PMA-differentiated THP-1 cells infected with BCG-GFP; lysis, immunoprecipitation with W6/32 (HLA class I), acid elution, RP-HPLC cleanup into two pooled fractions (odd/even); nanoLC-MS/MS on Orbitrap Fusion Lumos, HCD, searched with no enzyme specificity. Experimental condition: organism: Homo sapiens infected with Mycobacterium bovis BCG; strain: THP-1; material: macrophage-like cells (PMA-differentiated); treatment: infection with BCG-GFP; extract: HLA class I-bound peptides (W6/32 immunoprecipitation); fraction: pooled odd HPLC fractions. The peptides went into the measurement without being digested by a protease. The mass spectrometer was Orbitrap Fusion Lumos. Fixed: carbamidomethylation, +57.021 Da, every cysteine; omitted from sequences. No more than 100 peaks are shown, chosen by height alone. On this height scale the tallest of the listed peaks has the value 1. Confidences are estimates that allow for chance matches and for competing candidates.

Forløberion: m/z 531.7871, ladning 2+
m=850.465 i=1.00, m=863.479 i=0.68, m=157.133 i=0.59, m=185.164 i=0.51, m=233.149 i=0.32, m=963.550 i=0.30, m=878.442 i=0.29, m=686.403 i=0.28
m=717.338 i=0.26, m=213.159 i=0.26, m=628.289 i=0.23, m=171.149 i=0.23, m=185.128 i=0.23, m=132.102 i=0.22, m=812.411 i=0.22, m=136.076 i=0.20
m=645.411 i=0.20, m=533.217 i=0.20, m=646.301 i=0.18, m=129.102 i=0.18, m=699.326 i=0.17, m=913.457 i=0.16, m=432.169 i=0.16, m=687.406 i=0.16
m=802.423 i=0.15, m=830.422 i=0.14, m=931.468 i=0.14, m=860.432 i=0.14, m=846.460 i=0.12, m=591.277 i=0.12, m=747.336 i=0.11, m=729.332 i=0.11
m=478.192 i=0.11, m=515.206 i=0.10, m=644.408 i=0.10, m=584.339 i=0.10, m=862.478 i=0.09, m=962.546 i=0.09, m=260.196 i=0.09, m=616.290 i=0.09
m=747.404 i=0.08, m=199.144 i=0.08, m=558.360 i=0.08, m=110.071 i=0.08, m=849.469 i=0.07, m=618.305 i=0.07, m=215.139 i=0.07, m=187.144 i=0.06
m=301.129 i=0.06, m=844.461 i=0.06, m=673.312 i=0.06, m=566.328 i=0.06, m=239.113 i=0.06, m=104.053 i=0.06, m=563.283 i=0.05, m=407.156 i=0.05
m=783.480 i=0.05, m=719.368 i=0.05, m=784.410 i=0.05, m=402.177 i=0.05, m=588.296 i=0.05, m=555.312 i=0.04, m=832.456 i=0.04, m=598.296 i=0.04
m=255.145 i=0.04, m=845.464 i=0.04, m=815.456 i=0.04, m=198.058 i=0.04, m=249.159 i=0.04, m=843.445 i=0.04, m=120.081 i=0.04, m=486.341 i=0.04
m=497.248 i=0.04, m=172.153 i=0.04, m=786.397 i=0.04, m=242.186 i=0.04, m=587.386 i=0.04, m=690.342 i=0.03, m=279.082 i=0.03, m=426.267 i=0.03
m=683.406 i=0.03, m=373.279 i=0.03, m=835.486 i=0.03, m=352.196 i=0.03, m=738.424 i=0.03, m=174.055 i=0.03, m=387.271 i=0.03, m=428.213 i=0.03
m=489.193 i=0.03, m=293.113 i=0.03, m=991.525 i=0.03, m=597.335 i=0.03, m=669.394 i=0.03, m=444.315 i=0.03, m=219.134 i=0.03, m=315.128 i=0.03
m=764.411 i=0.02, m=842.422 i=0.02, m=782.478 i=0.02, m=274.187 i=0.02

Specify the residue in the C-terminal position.
Leucine or isoleucine, i.e. L/I.

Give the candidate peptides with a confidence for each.
ALMYHTITL [0.99]

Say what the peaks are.
y1: 132.10
y2: 233.15
y5: 584.34
y6: 747.40
y7: 878.44
y8: 991.53
b2: 185.13
b5: 616.29
b6: 717.34
b7: 830.42
b8: 931.47
y2-H2O: 215.14
y5-H2O: 566.33
y7-H2O: 860.43
b6-H2O: 699.33
b7-H2O: 812.41
b8-H2O: 913.46
a2: 157.13
a5: 588.30
a7: 802.42
internal-HTI: 352.20
internal-YHT: 402.18
internal-MYH: 432.17
internal-MYHT: 533.22
immonium M: 104.05
immonium H: 110.07
immonium Y: 136.08

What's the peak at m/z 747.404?
m/z: 747.404 | Ion: y6 | Description: the last 6 residues (YHTITL), charge 1+